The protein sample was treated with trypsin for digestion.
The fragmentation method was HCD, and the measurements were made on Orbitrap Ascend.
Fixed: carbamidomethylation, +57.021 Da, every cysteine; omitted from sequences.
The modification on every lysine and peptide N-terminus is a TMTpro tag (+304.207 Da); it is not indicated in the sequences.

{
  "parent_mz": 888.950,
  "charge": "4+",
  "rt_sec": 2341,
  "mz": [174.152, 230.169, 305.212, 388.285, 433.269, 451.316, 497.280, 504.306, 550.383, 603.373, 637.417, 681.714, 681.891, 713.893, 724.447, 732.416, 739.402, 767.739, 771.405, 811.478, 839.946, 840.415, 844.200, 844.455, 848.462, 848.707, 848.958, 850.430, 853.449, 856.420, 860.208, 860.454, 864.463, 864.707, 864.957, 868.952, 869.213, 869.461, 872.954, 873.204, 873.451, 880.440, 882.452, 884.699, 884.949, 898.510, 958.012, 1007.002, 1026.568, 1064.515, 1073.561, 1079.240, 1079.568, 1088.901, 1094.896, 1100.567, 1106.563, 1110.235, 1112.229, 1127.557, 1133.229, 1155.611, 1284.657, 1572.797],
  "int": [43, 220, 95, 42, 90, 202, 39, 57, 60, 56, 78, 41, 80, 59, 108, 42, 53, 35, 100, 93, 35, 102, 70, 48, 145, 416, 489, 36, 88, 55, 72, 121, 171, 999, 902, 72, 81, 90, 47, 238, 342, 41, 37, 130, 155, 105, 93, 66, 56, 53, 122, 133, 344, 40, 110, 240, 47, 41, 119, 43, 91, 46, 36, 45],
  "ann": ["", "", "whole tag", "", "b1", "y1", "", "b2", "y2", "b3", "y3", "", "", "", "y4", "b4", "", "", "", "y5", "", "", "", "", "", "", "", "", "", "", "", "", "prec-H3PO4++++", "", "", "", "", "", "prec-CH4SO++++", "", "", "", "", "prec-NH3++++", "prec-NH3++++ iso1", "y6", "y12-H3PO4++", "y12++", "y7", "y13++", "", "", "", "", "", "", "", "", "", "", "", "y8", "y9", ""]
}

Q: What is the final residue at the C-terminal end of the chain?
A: It is lysine (K).

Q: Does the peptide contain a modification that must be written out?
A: Yes, this peptide has oxidation on M5 and phosphorylation on S10.

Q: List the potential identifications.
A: QAVEM[Oxidation]KNDKS[Phospho]EEEQSSSSVK
Confidence: very strong, 99%
Alternative assignments: none

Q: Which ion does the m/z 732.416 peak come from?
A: The peak at m/z 732.416 belongs to b4, i.e. the first 4 residues (QAVE), charge 1+.

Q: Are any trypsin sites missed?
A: The number of missed sites is 2: after K6 and K9.

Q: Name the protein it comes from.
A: Heterogeneous nuclear ribonucleoproteins C1/C2 (HNRNPC, P07910, Homo sapiens), residues 224 to 243.